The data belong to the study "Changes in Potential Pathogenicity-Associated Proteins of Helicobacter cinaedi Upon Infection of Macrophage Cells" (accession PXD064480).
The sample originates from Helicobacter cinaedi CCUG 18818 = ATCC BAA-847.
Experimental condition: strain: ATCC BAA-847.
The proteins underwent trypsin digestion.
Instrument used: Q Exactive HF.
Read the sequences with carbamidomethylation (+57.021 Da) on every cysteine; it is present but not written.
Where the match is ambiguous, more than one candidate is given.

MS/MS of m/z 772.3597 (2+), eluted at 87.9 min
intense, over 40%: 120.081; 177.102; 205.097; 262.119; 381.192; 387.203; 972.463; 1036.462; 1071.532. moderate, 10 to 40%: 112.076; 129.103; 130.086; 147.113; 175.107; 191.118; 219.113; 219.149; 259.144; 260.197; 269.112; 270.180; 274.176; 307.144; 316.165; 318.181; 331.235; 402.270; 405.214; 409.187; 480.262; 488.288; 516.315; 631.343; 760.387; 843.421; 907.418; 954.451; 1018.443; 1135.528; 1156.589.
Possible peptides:
1. GFGFVEM(+15.99)EDNAALK, 0.99
Molecular formula: C68H102N16O23S; Theoretical neutral mass: 1542.7024 Da; Share of listed intensity explained: 70%
Fragment annotation:
m/z 120.081: immonium F
m/z 129.103: y1-H2O
m/z 130.086: y1-NH3
m/z 147.113: y1
m/z 177.102: a2
m/z 205.097: b2
m/z 260.197: y2
m/z 262.119: b3
m/z 331.235: y3
m/z 381.192: a4
m/z 402.270: y4
m/z 409.187: b4
m/z 516.315: y5
m/z 631.343: y6
m/z 760.387: y7
m/z 843.421: y8-CH4SO
m/z 907.418: y8
m/z 972.463: y9-CH4SO
m/z 1018.443: y9-H2O
m/z 1036.462: y9
m/z 1071.532: y10-CH4SO
m/z 1135.528: y10